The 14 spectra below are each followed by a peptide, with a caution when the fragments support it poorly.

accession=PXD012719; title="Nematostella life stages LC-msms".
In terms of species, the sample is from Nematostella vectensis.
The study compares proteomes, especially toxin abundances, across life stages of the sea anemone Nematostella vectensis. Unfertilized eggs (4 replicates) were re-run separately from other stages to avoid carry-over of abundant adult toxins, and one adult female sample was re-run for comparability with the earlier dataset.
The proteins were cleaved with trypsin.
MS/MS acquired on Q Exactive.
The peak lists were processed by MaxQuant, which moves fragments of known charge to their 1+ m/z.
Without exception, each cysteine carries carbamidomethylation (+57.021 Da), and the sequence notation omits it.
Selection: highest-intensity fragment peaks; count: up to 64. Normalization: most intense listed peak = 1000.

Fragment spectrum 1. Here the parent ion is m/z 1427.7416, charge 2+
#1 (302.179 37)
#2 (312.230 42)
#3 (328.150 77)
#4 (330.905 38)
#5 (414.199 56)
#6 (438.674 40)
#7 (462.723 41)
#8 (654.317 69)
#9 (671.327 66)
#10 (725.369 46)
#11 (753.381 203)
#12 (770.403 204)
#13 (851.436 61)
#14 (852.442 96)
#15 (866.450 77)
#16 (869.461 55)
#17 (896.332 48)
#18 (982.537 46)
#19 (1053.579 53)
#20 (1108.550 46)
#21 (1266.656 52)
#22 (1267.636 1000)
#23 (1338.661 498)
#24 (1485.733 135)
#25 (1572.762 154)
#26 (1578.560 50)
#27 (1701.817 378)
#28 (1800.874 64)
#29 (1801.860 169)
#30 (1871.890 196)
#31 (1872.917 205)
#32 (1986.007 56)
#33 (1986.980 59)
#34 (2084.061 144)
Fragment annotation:
851.436 y7
1267.636 y11
1338.661 y12 +A
1485.733 y13 +F
1572.762 y14 +S
1701.817 y15 +E
1800.874 y16 +V
1871.890 y17 +A
2084.061 y19 +VI
671.327 b7
770.403 b8 +V
869.461 b9 +V
982.537 b10 +I
1053.579 b11 +A
654.317 b7-NH3
753.381 b8-NH3
852.442 b9-NH3
1986.007 b20-NH3
414.199 internal NEGL
Proposed peptides: {"VNEGLSAVVIAVESFAPFTAQQFEATK at M+1": "strong"}

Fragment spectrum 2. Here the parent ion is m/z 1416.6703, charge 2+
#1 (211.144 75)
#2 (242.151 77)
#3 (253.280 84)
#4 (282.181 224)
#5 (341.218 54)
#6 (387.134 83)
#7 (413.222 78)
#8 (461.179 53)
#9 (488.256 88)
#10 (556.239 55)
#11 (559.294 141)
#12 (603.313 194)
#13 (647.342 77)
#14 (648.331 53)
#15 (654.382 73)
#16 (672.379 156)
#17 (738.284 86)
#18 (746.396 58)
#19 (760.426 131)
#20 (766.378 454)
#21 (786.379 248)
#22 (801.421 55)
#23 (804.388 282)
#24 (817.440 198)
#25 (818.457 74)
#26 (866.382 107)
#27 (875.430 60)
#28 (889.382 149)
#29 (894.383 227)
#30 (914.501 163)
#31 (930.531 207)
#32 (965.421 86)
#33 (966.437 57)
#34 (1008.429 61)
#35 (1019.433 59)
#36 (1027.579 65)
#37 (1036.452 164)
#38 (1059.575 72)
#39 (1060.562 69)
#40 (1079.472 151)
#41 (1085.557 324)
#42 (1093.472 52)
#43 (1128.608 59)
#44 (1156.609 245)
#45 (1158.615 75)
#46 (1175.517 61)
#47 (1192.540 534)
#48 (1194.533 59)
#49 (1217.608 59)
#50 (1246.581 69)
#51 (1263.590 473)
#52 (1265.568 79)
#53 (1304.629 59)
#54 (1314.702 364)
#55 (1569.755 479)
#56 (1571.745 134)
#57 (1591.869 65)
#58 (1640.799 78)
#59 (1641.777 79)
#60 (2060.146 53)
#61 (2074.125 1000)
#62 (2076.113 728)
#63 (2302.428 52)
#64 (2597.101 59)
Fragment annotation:
556.239 y5
766.378 y7 +PI
1569.755 y15
1640.799 y16 +A
889.382 b8
1036.452 b9 +F
1093.472 b10 +G
1192.540 b11 +V
1019.433 b9-NH3
1175.517 b11-NH3
282.181 internal PIA
387.134 internal PEC
413.222 internal PIAM
603.313 internal PGTSFL
738.284 internal PECGFF
Proposed peptides: {"AINPECGFFGVAPGTSFLSNPIAMSTF": "strong"}
Error: -1.4 ppm

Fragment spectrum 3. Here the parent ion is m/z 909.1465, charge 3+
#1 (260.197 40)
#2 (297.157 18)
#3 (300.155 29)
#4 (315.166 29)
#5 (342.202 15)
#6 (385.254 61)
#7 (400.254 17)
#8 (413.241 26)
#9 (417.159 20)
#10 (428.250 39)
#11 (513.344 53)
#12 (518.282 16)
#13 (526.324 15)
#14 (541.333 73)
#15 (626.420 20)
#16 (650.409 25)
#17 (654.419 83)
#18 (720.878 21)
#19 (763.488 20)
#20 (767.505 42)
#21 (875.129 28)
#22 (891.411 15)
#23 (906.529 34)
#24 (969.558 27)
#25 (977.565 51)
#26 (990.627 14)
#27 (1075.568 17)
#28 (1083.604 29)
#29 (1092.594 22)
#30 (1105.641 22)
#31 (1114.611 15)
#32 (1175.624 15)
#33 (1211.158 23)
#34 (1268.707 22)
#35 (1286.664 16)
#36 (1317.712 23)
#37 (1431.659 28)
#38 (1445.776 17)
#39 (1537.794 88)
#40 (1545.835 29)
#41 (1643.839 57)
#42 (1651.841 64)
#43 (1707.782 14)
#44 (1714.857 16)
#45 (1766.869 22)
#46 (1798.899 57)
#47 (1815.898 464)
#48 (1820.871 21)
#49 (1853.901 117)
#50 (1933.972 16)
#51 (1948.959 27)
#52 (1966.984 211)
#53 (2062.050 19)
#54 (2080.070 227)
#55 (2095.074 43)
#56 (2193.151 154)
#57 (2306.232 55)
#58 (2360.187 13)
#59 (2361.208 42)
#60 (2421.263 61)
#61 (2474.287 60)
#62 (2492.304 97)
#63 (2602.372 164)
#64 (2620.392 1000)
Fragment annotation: no assignments
Proposed peptides: not identified

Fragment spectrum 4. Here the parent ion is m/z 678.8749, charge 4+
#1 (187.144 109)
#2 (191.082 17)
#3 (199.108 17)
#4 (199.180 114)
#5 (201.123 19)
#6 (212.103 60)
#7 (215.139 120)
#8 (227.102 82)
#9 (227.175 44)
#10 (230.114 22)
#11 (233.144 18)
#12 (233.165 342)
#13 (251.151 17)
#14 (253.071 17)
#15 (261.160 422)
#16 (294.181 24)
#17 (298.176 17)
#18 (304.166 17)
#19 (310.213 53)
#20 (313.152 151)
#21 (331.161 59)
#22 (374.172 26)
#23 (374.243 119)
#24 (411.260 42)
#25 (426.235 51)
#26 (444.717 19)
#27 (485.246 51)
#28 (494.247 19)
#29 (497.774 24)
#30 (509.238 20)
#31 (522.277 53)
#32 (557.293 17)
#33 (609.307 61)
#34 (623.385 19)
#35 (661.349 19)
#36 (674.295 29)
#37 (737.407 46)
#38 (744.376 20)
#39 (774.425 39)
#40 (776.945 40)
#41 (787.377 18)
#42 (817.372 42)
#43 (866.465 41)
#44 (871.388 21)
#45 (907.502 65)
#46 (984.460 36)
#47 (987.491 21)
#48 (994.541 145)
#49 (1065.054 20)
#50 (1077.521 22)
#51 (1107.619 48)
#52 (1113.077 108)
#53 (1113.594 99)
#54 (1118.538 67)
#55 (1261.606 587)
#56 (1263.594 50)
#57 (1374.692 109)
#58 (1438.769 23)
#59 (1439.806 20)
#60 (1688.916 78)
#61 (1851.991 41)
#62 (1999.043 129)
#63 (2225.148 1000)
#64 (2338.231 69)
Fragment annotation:
294.181 y2 +FK
522.277 y4 +PM
609.307 y5 +S
737.407 y6 +K
907.502 y8 +GI
994.541 y9 +S
497.774 y9++
1107.619 y10 +L
1438.769 y13 +TVM
1688.916 y15 +HI
1851.991 y16 +Y
1999.043 y17 +F
2225.148 y19 +PE
1113.077 y19++
2338.231 y20 +L
261.160 b2 +LF
374.243 b3 +L
233.165 a2
187.144 internal IT-CO
199.108 internal PE-CO
199.180 internal LL-CO
201.123 internal TV
215.139 internal IT
227.102 internal PE
227.175 internal LL
251.151 internal HI
374.172 internal PEF
674.295 internal PEFYH
787.377 internal PEFYHI
Proposed peptides: {"LFLLPEFYHITVMLSGIKSPMFK at M+1": "very strong"}

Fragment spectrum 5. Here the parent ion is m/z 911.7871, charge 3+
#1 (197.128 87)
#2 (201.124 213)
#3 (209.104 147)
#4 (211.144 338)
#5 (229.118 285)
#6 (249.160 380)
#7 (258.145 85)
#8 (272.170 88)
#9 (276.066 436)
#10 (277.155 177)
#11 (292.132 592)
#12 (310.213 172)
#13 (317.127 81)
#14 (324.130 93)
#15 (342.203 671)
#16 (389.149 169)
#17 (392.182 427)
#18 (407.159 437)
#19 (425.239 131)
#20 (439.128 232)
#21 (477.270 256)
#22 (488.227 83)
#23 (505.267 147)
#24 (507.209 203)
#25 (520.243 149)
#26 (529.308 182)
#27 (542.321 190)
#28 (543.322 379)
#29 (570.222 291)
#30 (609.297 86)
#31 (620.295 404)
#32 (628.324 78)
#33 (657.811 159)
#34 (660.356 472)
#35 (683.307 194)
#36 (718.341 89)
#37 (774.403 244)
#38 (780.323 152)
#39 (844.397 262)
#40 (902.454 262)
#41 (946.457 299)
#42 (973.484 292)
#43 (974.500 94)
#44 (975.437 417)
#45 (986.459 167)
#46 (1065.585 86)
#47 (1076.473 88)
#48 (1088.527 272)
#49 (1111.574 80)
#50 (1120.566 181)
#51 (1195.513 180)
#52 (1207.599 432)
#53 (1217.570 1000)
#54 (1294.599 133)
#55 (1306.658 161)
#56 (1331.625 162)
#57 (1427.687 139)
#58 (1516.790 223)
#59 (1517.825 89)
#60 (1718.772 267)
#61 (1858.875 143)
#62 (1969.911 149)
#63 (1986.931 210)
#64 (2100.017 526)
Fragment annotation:
660.356 y6
774.403 y7 +N
902.454 y8 +Q
973.484 y9 +A
1120.566 y10 +F
1207.599 y11 +S
1306.658 y12 +V
1516.790 y14 +PI
844.397 b7
975.437 b8 +M
488.227 b8++
1088.527 b9 +L
1217.570 b10 +E
609.297 b10++
657.811 b11++ +P
1427.687 b12 +I
258.145 y2-H2O
310.213 internal PIV
389.149 internal EQM
Proposed peptides: {"RELGEQMMLEPIVSFAQNPSTVEK": "very strong"}
Error: -4.3 ppm

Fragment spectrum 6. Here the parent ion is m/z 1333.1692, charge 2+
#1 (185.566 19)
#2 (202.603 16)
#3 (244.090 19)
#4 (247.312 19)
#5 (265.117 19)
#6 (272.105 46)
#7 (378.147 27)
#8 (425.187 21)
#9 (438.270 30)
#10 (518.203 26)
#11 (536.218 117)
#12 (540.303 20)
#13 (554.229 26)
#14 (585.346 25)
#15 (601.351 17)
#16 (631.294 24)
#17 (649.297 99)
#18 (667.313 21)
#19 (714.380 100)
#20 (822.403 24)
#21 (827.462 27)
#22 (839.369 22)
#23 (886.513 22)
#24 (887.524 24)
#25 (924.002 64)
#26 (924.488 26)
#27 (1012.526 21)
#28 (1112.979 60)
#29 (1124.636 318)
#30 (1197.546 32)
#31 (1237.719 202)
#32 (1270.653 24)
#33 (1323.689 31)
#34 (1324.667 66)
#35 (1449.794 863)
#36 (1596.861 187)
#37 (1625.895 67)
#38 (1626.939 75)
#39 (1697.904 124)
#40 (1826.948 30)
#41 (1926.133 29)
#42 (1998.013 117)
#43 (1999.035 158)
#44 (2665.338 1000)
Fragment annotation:
438.270 y3 +YKK
585.346 y4 +F
714.380 y5 +E
827.462 y6 +I
1124.636 y9 +PSI
1237.719 y10 +L
1449.794 y12 +PD
1596.861 y13 +F
1697.904 y14 +T
1998.013 y17 +GDQ
554.229 b5
667.313 b6 +I
839.369 b8 +GD
272.105 b3-H2O
536.218 b5-H2O
649.297 b6-H2O
1197.546 b11-H2O
244.090 internal DQ
265.117 internal YT
540.303 internal PSIIE
Proposed peptides: {"GTMYTIGDQTFPDLPSIIEFYKK at M+1": "very strong"}

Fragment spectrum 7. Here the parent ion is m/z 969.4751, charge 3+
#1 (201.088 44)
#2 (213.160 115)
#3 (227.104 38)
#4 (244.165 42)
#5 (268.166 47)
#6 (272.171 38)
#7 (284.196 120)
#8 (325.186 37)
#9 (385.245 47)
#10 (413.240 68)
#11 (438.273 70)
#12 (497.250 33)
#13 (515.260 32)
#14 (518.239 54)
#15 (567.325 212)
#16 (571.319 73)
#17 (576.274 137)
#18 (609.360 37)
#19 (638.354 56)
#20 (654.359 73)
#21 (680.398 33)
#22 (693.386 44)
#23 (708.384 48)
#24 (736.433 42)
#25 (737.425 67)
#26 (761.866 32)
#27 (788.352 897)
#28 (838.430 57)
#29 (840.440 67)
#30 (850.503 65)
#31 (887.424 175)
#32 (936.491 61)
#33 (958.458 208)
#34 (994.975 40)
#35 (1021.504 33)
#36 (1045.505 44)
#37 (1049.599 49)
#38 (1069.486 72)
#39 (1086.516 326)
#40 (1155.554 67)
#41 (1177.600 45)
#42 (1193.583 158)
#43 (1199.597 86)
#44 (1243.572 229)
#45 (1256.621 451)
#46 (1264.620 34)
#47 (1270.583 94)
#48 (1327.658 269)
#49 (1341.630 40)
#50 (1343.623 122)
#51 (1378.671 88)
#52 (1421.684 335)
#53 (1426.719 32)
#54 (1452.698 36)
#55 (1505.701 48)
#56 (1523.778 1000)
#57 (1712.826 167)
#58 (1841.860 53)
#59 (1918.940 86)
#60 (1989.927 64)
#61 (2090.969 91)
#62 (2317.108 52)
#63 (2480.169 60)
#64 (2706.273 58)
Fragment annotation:
244.165 y2 +PK
518.239 y4 +NC
1243.572 y10
1712.826 y15
1841.860 y16 +E
994.975 y17++ +F
1045.505 y18++ +T
2317.108 y20 +NL
2480.169 y21 +Y
2706.273 y23 +PE
1193.583 b10
Proposed peptides: {"KAPEYNLTFEPTAVTPIEDRDNCPK at M+1": "strong"}

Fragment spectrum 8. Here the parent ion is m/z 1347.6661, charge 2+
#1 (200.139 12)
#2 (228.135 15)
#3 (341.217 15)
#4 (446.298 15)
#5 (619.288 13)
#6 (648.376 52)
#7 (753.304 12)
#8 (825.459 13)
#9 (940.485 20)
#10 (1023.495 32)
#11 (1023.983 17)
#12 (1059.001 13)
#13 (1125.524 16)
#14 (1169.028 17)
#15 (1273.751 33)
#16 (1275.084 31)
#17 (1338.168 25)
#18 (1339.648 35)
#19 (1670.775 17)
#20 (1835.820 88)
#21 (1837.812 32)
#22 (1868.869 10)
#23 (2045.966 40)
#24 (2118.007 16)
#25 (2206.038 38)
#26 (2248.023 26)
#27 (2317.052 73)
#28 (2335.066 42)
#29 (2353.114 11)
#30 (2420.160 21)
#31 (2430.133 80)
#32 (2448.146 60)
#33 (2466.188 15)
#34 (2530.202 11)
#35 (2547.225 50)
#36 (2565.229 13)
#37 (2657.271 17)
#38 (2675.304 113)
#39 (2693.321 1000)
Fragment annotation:
446.298 y4
648.376 y6 +AM
1868.869 y16
2206.038 y19 +SHL
2353.114 y20 +F
2466.188 y21 +L
228.135 b2 +NI
341.217 b3 +L
825.459 b7
940.485 b8 +D
1670.775 b14
2045.966 b17 +IFD
1023.495 b17++
1059.001 b18++ +A
2248.023 b19 +M
2335.066 b20 +S
2448.146 b21 +L
2547.225 b22 +V
2317.052 b20-H2O
2430.133 b21-H2O
2530.202 b22-NH3
200.139 a2
2420.160 a21
1338.168 precursor-H2O++
2693.321 precursor
Proposed peptides: {"NILFSHLDENERSDIFDAMSLVK at M+1": "very strong"}

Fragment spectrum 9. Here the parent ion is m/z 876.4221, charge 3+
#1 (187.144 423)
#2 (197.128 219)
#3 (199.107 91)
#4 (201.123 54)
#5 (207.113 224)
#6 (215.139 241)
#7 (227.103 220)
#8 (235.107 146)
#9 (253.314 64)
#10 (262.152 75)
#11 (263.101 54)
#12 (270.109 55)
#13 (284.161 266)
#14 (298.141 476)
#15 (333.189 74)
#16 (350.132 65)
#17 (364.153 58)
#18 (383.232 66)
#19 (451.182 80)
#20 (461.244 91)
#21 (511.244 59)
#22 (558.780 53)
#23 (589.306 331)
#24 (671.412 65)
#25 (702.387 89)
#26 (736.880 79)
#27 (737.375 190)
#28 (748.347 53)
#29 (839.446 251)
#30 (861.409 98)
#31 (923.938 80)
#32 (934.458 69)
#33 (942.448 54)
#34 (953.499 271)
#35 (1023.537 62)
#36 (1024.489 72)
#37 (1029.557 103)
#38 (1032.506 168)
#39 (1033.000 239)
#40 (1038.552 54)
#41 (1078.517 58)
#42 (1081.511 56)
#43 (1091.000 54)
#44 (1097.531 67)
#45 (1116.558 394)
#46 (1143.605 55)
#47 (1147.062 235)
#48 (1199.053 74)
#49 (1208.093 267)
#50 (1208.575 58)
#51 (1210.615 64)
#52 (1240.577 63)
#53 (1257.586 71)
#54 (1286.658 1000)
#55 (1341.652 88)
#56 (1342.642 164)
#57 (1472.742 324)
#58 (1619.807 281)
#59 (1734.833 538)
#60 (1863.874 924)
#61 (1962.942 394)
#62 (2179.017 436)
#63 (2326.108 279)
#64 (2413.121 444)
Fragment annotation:
262.152 y2 +SR
333.189 y3 +A
461.244 y4 +Q
589.306 y5 +Q
702.387 y6 +I
839.446 y7 +H
953.499 y8 +N
1116.558 y9 +Y
558.780 y9++
1286.658 y11 +GI
1472.742 y12 +W
736.880 y12++
1619.807 y13 +F
1734.833 y14 +D
1863.874 y15 +E
1962.942 y16 +V
1032.506 y17++ +T
2179.017 y18 +D
2326.108 y19 +F
2413.121 y20 +S
1257.586 y21++ +T
215.139 b2 +IT
923.938 y15-NH3++
1081.511 y18-NH3++
197.128 b2-H2O
284.161 b3-H2O
187.144 a2
201.123 internal TV
207.113 internal SF-CO
235.107 internal SF
263.101 internal FD
350.132 internal SFD
364.153 internal FDT
451.182 internal TSFD
1033.000 y17++ 13C
Proposed peptides: {"ITSFDTVEDFWGIYNHIQQASR": "very strong"}
Error: -0.3 ppm

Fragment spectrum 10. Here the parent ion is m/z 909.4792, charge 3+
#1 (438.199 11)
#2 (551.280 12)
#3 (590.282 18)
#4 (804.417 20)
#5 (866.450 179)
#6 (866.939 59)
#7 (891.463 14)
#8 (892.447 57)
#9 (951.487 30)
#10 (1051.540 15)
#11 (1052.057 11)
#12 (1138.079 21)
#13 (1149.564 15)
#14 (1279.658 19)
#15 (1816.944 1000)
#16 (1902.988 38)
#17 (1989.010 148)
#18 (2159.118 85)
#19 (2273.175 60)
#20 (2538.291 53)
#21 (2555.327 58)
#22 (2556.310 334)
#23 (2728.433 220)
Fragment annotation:
866.450 y18++
951.487 y20++ +GI
1989.010 y21 +S
1051.540 y22++ +L
2159.118 y23 +G
2273.175 y24 +N
2556.310 y27 +P[+15.9949]GL
2538.291 y27-H2O
551.280 b6-NH3
Proposed peptides: {"GIP[+15.9949]GLNGLSGIP[+15.9949]GERGPVGPAGP[+15.9949]P[+15.9949]GLP[+15.9949]GR": "very weak", "GIP[+15.9949]GLNGLSGIP[+15.9949]GERGP[+15.9949]VGPAGPP[+15.9949]GLP[+15.9949]GR": "very weak", "GIP[+15.9949]GLNGLSGIP[+15.9949]GERGPVGP[+15.9949]AGPP[+15.9949]GLP[+15.9949]GR": "very weak"}
Same sequence; the site is what is uncertain.

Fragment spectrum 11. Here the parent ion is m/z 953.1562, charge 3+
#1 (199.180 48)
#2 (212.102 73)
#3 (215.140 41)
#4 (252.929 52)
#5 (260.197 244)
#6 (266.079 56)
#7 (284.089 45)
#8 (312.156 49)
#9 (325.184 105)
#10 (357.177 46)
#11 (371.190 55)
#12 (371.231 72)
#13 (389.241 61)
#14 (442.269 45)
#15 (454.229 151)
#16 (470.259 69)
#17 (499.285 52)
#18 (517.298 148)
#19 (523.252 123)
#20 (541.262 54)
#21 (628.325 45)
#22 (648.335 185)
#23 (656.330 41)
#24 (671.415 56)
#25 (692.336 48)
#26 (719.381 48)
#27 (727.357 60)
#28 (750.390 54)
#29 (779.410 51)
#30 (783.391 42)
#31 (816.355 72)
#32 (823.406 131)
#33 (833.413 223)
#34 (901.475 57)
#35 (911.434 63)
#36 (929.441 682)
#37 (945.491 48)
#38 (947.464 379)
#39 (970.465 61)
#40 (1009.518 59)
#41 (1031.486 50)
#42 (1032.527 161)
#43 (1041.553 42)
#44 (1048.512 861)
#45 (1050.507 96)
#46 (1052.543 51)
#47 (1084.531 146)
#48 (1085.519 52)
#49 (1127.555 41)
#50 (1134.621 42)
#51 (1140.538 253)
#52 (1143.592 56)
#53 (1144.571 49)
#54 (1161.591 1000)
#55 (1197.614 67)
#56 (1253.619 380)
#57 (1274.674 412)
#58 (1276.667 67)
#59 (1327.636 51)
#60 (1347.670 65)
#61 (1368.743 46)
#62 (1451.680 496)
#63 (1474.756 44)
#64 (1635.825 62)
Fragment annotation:
260.197 y2 +LK
389.241 y3 +E
517.298 y4 +Q
648.335 y5 +M
719.381 y6 +A
833.413 y7 +N
947.464 y8 +N
1048.512 y9 +T
1161.591 y10 +L
1274.674 y11 +I
357.177 b4
470.259 b5 +L
656.330 b7 +GE
816.355 b8 +C
929.441 b9 +L
1140.538 b11 +PN
1253.619 b12 +L
371.231 y3-H2O
499.285 y4-H2O
1031.486 y9-NH3
1143.592 y10-H2O
1144.571 y10-NH3
911.434 b9-H2O
1451.680 b14-H2O
442.269 a5
212.102 internal PN
215.140 internal LT
371.190 internal QEL
454.229 internal PNLE
541.262 internal PNLES
Proposed peptides: {"VAEGLGECLPNLESIILTNNAMQELK at M+1": "very strong"}

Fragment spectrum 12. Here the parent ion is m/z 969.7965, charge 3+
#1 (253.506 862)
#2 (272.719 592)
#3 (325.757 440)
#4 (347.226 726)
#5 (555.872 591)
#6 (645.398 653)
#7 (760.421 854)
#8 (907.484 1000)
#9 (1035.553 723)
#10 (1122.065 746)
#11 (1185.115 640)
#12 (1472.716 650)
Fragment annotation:
347.226 y3 +VTK
645.398 y6 +LGQ
760.421 y7 +D
907.484 y8 +F
1035.553 y9 +Q
Proposed peptides: {"AGGYGAWMASVNDGFQFLQFDLGQVTK": "weak"}

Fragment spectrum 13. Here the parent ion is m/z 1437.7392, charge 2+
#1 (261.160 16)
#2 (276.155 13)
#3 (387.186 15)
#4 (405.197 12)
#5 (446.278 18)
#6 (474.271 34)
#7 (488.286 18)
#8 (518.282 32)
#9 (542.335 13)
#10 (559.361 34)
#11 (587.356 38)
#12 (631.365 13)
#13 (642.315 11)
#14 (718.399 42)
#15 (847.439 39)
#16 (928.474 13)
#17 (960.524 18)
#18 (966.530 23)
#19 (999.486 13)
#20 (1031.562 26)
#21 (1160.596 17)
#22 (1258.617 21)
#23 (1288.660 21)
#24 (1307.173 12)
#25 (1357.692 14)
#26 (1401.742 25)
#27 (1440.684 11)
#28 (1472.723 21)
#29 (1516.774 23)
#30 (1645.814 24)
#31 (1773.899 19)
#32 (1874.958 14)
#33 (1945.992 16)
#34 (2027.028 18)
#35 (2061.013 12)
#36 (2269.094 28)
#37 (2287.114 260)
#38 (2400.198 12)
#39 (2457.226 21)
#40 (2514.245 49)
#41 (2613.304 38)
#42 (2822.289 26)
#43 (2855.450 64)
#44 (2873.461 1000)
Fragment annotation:
276.155 y2 +EK
405.197 y3 +E
518.282 y4 +L
631.365 y5 +L
718.399 y6 +S
847.439 y7 +E
960.524 y8 +I
1031.562 y9 +A
1160.596 y10 +E
1288.660 y11 +Q
1401.742 y12 +I
1516.774 y13 +D
1645.814 y14 +E
1773.899 y15 +K
1874.958 y16 +T
1945.992 y17 +A
2061.013 y18 +D
2287.114 y20 +PE
2400.198 y21 +L
2457.226 y22 +G
2514.245 y23 +G
2613.304 y24 +V
261.160 b2 +IF
474.271 b5 +VGG
587.356 b6 +L
928.474 b9 +PED
1357.692 b13
1472.723 b14 +D
2027.028 b19
387.186 y3-H2O
2269.094 y20-H2O
446.278 a5
559.361 a6
2873.461 precursor
Proposed peptides: {"IFVGGLPEDATKEDIQEAIESLLEEK at M+1": "very strong"}

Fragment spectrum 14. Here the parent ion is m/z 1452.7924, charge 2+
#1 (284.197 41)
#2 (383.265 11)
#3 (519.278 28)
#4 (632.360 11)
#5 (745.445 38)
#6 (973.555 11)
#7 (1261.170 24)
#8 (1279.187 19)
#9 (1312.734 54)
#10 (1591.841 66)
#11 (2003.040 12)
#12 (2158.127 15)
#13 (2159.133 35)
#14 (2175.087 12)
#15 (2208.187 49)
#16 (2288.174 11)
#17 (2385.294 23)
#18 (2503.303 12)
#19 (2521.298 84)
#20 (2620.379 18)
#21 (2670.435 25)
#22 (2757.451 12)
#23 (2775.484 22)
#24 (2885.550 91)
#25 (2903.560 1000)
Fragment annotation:
519.278 y5
632.360 y6 +I
745.445 y7 +L
973.555 y9 +LD
1312.734 y12 +PIE
2208.187 y20
2521.298 y23 +PTD
1261.170 y23++
2620.379 y24 +V
284.197 b3 +VAI
383.265 b4 +V
1591.841 b15
2159.133 b20
2385.294 b22 +LI
1279.187 b24++ +GD
2670.435 b25 +I
2757.451 b26 +S
2503.303 y23-H2O
2903.560 precursor
Proposed peptides: {"VAIVPTDEKGNPVRDPIELDLIGDISK at M+1": "strong"}